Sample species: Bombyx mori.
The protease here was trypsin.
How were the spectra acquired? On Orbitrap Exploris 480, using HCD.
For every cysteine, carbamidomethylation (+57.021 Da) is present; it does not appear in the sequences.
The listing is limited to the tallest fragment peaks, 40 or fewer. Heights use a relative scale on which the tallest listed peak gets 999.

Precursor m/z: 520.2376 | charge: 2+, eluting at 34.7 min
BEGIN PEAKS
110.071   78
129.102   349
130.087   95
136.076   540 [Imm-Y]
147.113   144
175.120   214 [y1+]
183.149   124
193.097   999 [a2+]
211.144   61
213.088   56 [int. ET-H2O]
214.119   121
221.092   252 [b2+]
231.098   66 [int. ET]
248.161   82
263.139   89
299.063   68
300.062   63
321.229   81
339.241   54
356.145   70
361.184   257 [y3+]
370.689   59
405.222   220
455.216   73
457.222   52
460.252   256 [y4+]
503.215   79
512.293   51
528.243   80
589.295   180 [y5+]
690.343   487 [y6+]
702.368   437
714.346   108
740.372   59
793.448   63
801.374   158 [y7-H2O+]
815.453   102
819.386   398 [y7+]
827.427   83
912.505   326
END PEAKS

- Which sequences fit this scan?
  GYETEVGER 0.99
Likely co-fragmented peptide: KPLPEEVTK, 2+, precursor 520.80. Ions: 147.113: y1+, 248.161: y2+, 339.241: b3+, 702.368: y6+, 793.448: b7+, 815.453: y7+, 912.505: y8+